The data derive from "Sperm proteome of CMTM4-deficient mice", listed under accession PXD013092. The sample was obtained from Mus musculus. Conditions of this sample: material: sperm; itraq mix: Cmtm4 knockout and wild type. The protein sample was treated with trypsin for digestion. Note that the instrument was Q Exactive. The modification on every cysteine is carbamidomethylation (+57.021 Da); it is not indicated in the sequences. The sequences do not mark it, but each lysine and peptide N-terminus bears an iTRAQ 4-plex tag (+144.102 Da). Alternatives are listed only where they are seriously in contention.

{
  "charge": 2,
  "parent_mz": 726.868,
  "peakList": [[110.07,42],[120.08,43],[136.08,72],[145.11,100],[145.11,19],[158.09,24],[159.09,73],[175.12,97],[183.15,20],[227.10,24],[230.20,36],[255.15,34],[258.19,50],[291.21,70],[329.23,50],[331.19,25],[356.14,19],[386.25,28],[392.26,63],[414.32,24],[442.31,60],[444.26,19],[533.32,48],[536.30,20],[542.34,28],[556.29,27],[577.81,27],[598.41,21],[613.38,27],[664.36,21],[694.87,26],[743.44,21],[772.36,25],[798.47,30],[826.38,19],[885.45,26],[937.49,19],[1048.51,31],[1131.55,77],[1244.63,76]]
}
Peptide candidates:
- IM[Oxidation]YLSEAYFR, near certain
Modifications: oxidation on M2
Theoretical neutral mass: 1451.7241 Da
Cleavages seen: 7 of 9
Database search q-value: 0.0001
Protein's organism: Mus musculus
Peak annotations:
120.08,imm. F
136.08,imm. Y
145.11,whole tag
158.09,y1-NH3
175.12,y1
230.20,a1
258.19,b1
556.29,y4
694.87,p-CH4SO²⁺
772.36,y6
885.45,y7
1048.51,y8
1131.55,b8